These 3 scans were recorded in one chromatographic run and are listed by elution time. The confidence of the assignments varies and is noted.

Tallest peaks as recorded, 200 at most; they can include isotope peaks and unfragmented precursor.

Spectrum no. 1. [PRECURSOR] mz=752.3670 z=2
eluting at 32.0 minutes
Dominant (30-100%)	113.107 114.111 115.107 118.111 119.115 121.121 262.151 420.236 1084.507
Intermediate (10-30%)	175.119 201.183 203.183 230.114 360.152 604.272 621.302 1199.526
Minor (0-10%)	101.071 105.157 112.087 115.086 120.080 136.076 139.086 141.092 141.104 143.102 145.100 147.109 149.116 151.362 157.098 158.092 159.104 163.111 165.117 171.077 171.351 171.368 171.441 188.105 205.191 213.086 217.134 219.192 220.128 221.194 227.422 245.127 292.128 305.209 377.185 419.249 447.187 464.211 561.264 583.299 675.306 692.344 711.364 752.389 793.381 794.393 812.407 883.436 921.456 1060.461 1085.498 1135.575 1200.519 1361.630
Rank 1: [iTRAQ8plex]-N[Deamidated]YQTAPFDSR, confident, 99%
Interpreted peaks: 175.12 [y1] | 262.15 [y2] | 377.19 [y3] | 621.30 [y5] | 692.34 [y6] | 793.38 [y7] | 921.46 [y8] | 1084.51 [y9] | 420.24 [b1] | 583.30 [b2] | 711.36 [b3] | 812.41 [b4] | 883.44 [b5] | 158.09 [y1-NH3] | 245.13 [y2-NH3] | 360.15 [y3-NH3] | 604.27 [y5-NH3] | 675.31 [y6-NH3] | 794.39 [b4-H2O] | 230.11 [internal QT] | 292.13 [internal YQ] | 447.19 [internal PFDS] | 464.21 [internal YQTA] | 101.07 [Imm-Q] | 112.09 [Imm-R-NH3] | 136.08 [Imm-Y] | 113.11 [tag reporter] | 114.11 [tag reporter] | 115.11 [tag reporter] | 118.11 [tag reporter] | 119.12 [tag reporter] | 121.12 [tag reporter]

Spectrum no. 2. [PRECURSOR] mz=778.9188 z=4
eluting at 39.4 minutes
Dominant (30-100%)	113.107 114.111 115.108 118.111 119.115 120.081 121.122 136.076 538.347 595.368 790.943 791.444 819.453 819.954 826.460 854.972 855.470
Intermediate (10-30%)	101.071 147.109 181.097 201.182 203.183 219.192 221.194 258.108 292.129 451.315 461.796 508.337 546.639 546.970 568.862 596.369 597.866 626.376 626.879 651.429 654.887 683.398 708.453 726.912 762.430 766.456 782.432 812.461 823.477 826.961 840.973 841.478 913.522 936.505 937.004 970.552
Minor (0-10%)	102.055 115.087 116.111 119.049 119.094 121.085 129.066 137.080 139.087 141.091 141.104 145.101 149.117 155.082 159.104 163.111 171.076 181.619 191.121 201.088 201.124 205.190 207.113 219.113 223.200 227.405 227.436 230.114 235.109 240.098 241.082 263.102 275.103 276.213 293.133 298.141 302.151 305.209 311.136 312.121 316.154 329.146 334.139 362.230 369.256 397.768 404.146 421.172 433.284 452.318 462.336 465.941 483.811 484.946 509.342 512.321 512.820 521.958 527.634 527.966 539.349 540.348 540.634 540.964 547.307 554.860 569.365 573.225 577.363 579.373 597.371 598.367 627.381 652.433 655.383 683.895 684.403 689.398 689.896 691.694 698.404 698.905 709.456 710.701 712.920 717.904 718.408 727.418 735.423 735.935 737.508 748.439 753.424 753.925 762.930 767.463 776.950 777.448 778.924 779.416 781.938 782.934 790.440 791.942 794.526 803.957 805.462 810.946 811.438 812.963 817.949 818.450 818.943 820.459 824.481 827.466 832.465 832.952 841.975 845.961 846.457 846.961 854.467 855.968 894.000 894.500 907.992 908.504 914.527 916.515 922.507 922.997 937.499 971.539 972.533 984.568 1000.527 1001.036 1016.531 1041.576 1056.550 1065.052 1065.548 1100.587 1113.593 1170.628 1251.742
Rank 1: [iTRAQ8plex]-K[iTRAQ8plex]QTID[Carbamidomethyl]NSQGAYQEAFDISK[iTRAQ8plex], tentative, 50%
Interpreted peaks: 451.32 [y1] | 538.35 [y2] | 651.43 [y3] | 766.46 [y4] | 913.52 [y5] | 984.57 [y6] | 1113.59 [y7] | 737.51 [b1] | 369.26 [b1++] | 433.28 [b2++] | 483.81 [b3++] | 540.35 [b4++] | 1251.74 [b5] | 626.38 [b5++] | 683.40 [b6++] | 726.91 [b7++] | 790.94 [b8++] | 819.45 [b9++] | 854.97 [b10++] | 936.51 [b11++] | 1000.53 [b12++] | 1065.05 [b13++] | 748.44 [y4-H2O] | 717.90 [b7-H2O++] | 781.94 [b8-H2O++] | 782.43 [b8-NH3++] | 810.95 [b9-NH3++] | 845.96 [b10-H2O++] | 846.46 [b10-NH3++] | 129.07 [internal GA] | 201.09 [internal EA] | 201.12 [internal IS] | 219.11 [internal AF] | 230.11 [internal QT] | 240.10 [internal QE-H2O] | 258.11 [internal QE] | 263.10 [internal FD] | 292.13 [internal YQ] | 311.14 [internal QEA-H2O] | 329.15 [internal QEA] | 334.14 [internal AFD] | 421.17 [internal YQE] | 101.07 [Imm-Q] | 102.06 [Imm-E] | 136.08 [Imm-Y] | 305.21 [intact tag] | 113.11 [tag reporter] | 114.11 [tag reporter] | 115.11 [tag reporter] | 116.11 [tag reporter] | 118.11 [tag reporter] | 119.12 [tag reporter] | 121.12 [tag reporter] | 137.08 [Imm-Y isotope] | 293.13 [internal YQ isotope] | 452.32 [y1 isotope] | 539.35 [y2 isotope] | 626.88 [b5++ isotope] | 627.38 [b5++ 2nd isotope] | 652.43 [y3 isotope] | 683.90 [b6++ isotope] | 684.40 [b6++ 2nd isotope] | 718.41 [b7-H2O++ isotope] | 727.42 [b7++ isotope] | 767.46 [y4 isotope] | 782.93 [b8-NH3++ isotope] | 791.44 [b8++ isotope] | 791.94 [b8++ 2nd isotope] | 819.95 [b9++ isotope] | 820.46 [b9++ 2nd isotope] | 846.96 [b10-NH3++ isotope] | 855.47 [b10++ isotope] | 855.97 [b10++ 2nd isotope] | 914.53 [y5 isotope] | 937.00 [b11++ isotope] | 937.50 [b11++ 2nd isotope] | 1001.04 [b12++ isotope] | 1065.55 [b13++ isotope]

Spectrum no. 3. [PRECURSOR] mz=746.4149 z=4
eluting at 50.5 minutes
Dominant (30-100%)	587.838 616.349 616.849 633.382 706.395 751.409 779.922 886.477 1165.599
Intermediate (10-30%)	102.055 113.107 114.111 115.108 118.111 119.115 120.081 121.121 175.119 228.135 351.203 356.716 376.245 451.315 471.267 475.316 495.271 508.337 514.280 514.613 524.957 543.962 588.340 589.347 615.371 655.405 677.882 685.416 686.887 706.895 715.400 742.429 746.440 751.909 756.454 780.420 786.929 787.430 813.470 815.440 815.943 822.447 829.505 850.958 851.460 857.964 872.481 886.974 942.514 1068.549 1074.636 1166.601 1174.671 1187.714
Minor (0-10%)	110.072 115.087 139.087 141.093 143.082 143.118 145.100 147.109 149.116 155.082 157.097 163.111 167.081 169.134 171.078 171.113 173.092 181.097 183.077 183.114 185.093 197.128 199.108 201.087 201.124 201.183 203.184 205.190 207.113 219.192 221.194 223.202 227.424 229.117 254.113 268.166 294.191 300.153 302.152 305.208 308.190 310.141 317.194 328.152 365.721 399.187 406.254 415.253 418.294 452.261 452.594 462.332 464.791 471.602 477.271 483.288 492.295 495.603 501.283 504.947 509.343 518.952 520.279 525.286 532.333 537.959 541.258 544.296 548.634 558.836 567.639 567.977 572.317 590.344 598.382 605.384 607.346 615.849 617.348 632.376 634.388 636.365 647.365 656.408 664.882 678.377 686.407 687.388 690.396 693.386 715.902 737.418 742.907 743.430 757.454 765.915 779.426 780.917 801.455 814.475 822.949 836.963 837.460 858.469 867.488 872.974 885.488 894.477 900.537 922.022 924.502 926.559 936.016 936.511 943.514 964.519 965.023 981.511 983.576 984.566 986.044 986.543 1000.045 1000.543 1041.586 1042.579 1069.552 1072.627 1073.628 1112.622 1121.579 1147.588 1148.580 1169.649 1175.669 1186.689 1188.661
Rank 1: [iTRAQ8plex]-RLSPITSDPTEAAAVGAVE[Carbamidomethyl]ASFK[iTRAQ8plex], doubtful, 35% or [iTRAQ8plex]-RLSPITSDPTE[Carbamidomethyl]AAAVGAVEASFK[iTRAQ8plex], doubtful, 30%
The doubt is over which residue is modified.
Interpreted peaks (first sequence): 451.32 [y1] | 598.38 [y2] | 685.42 [y3] | 756.45 [y4] | 942.51 [y5] | 1041.59 [y6] | 1112.62 [y7] | 1169.65 [y8] | 1174.67 [b8] | 587.84 [b8++] | 636.37 [b9++] | 686.89 [b10++] | 751.41 [b11++] | 786.93 [b12++] | 822.45 [b13++] | 857.96 [b14++] | 936.02 [b16++] | 924.50 [y5-H2O] | 677.88 [b10-H2O++] | 102.06 [Imm-E] | 113.11 [tag reporter] | 114.11 [tag reporter] | 115.11 [tag reporter] | 118.11 [tag reporter] | 119.12 [tag reporter] | 121.12 [tag reporter] | 588.34 [b8++ isotope] | 678.38 [b10-H2O++ isotope] | 687.39 [b10++ isotope] | 751.91 [b11++ isotope] | 757.45 [y4 isotope] | 787.43 [b12++ isotope] | 822.95 [b13++ isotope] | 858.47 [b14++ isotope] | 936.51 [b16++ isotope] | 943.51 [y5 isotope] | 1175.67 [b8 isotope]

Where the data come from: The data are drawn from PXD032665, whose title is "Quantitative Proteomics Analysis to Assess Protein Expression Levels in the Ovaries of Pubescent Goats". The analysed material came from Capra hircus. Sample conditions: strain: Anhui white goat; material: ovary; itraq mix: prepubertal and pubertal ovaries. The digest was prepared with trypsin. Which instrument? Q Exactive HF.